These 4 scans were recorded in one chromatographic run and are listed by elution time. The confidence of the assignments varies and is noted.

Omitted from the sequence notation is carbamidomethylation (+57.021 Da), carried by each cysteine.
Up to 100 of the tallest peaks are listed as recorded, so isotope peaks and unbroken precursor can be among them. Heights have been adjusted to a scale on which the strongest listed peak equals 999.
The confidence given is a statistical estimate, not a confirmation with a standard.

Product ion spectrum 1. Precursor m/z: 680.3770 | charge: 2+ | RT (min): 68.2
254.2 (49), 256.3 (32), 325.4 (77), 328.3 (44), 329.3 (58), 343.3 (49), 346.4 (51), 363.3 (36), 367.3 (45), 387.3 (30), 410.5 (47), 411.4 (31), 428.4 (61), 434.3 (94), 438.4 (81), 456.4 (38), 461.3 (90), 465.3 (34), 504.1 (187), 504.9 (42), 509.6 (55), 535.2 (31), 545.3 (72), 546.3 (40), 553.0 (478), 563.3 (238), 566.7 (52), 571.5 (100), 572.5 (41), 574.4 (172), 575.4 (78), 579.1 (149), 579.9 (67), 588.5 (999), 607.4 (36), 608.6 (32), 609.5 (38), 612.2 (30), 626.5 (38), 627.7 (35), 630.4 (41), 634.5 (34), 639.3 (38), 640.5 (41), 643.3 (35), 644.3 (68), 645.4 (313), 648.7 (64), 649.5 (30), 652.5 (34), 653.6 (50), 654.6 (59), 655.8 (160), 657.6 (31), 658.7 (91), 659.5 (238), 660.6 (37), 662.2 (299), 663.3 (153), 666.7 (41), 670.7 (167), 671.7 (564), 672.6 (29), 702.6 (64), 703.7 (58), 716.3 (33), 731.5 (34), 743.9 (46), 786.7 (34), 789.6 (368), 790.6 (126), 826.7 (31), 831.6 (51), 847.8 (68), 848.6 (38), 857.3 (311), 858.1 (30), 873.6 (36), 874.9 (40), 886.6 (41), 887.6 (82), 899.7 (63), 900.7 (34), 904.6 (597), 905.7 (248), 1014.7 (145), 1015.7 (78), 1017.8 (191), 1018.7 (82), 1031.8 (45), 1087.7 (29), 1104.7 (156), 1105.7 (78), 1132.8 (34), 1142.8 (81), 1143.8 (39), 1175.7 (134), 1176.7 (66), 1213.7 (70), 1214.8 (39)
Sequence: ALASIDSKLN(deam)QAK, probability 98%
Modified residues: deamidation on N10 | Theoretical neutral mass: 1358.7405 Da | Precursor mass error: -0.8 ppm | Taxon: Homo sapiens | Order not shown by the fragments: A1-L2
Identified fragments: b3 = 256.3, b4-H2O = 325.4, y3-H2O = 328.3, y3-NH3 = 329.3, b4 = 343.3, y3 = 346.4, a5 = 428.4, b5-H2O = 438.4, b5 = 456.4, y4 = 461.3, y10 2+ = 553.0, b6 = 571.5, b6 M+1 = 572.5, y5 = 574.4, y5 M+1 = 575.4, y11 2+ = 588.5, a7 = 630.4, b7-H2O = 640.5, precursor-H2O 2+ = 671.7, y6 = 702.6, y7 = 789.6, y7 M+1 = 790.6, y8-H2O = 886.6, y8-NH3 = 887.6, b9 = 899.7, b9 M+1 = 900.7, y8 = 904.6, y8 M+1 = 905.7, b10 = 1014.7, b10 M+1 = 1015.7, y9 = 1017.8, y9 M+1 = 1018.7, y10 = 1104.7, y10 M+1 = 1105.7, b11 = 1142.8, b11 M+1 = 1143.8, y11 = 1175.7, y11 M+1 = 1176.7, b12 = 1213.7, b12 M+1 = 1214.8

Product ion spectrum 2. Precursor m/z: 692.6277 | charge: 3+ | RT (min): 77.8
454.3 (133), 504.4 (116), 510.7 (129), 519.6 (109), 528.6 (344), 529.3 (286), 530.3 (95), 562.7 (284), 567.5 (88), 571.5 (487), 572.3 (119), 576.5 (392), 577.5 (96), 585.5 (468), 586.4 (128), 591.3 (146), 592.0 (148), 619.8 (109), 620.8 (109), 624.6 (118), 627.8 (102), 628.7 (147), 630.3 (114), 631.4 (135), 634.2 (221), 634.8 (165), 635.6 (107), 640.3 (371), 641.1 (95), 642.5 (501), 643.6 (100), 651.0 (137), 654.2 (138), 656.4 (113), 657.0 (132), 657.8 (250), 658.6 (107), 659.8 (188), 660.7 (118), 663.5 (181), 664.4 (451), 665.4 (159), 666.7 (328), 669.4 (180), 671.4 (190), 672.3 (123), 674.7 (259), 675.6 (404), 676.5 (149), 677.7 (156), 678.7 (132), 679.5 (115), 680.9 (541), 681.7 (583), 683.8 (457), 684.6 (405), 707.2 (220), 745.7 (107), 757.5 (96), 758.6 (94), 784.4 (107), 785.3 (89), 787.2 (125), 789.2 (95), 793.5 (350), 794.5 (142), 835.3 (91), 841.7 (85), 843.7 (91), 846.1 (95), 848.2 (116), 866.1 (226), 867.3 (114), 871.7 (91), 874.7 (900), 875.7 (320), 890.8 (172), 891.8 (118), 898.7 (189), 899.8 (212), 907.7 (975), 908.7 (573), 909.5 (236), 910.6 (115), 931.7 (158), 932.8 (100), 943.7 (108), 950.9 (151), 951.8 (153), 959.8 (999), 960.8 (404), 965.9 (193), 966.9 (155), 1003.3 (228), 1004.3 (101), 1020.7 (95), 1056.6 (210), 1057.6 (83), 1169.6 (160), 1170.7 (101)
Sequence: none found

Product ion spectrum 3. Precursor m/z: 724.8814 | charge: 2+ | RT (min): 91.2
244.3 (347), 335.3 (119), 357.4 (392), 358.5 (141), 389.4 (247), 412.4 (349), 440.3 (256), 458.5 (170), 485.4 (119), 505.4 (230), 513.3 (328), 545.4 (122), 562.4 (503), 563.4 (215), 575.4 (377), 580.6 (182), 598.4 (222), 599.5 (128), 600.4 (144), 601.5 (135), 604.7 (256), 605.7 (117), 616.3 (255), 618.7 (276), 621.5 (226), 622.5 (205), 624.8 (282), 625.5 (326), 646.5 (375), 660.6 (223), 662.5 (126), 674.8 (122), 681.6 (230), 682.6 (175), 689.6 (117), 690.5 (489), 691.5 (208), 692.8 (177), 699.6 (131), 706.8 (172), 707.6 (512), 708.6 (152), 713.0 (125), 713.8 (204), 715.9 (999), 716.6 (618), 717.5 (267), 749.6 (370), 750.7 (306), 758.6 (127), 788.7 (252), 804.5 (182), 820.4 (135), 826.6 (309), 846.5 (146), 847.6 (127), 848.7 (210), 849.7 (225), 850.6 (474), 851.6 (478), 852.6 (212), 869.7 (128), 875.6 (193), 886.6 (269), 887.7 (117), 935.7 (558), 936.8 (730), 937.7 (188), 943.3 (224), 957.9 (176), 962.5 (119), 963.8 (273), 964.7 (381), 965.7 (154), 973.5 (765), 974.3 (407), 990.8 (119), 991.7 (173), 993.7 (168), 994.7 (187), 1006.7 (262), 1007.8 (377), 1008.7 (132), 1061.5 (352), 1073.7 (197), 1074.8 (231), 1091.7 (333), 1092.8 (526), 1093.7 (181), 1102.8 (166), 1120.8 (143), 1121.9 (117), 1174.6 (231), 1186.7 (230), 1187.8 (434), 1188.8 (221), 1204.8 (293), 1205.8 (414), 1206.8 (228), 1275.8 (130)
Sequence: AEQLASVQ(deam)YTLPK, probability 85%
Modified residues: deamidation on Q8 | Theoretical neutral mass: 1447.7559 Da | Precursor mass error: -5.3 ppm | Taxon: Homo sapiens | Order not shown by the fragments: E2-Q3, P12-K13
Identified fragments: y2 = 244.3, y3 = 357.4, y4 = 458.5, a5 = 485.4, b5 = 513.3, b6 = 600.4, y5 = 621.5, b7-H2O = 681.6, y12 2+ = 689.6, b7 = 699.6, precursor-H2O 2+ = 715.9, y7 = 849.7, y8 = 936.8, y8 M+1 = 937.7, b9 = 991.7, y9 = 1007.8, y9 M+1 = 1008.7, b10 = 1092.8, b10 M+1 = 1093.7, y10-H2O = 1102.8, y10 = 1120.8, y10 M+1 = 1121.9, b11 = 1205.8, b11 M+1 = 1206.8

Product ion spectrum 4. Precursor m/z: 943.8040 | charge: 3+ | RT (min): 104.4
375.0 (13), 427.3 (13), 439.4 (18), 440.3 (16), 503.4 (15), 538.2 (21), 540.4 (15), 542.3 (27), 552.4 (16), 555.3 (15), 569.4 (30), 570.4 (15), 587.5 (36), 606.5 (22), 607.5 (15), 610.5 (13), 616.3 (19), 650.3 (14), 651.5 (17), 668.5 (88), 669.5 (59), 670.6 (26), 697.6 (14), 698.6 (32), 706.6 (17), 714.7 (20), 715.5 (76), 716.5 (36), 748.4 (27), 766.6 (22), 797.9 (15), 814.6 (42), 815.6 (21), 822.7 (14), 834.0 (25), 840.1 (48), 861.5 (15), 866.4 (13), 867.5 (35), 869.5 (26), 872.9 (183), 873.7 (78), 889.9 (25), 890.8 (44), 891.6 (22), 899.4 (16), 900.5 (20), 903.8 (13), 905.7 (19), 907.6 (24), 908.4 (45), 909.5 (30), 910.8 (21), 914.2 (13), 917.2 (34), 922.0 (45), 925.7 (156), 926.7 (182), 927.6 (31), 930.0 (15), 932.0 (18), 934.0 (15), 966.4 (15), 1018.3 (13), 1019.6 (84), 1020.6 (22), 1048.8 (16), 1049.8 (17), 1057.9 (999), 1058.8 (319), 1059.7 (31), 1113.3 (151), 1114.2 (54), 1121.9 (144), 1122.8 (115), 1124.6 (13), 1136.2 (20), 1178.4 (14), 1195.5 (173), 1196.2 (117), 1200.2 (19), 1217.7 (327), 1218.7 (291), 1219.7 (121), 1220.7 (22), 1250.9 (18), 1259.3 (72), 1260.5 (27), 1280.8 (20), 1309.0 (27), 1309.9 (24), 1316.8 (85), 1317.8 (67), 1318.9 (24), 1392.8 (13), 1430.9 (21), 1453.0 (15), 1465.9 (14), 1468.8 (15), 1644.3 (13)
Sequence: VIVQFQPSSVPDEWGTTQ(deam)DGQTRPR, probability 30%
Identified fragments: b5-H2O = 569.4, b5 = 587.5, b6 = 715.5, b6 M+1 = 716.5, y15 2+ = 872.9, y19 2+ = 1057.9, y20-H2O 2+ = 1113.3, y20 2+ = 1121.9, y21 2+ = 1195.5, y11 = 1217.7, y11 M+1 = 1218.7

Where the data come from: Origin (species): Homo sapiens. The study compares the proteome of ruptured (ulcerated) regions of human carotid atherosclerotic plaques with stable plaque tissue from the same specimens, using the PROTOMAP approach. 100 µg protein extract separated on 10% SDS-PAGE; each lane cut into 22 bands, in-gel trypsin digestion; label-free LC-MS/MS on LTQ or LTQ Orbitrap Velos. Recorded for this sample: material: carotid atherosclerotic plaque tissue; clinical group: carotid atherosclerosis; method: SDS-PAGE in-gel tryptic digest, label-free LC-MS/MS; fraction: gel band 4. Protease: trypsin. Fragmentation by CID. Expect fragment mass errors of up to 0.5 m/z.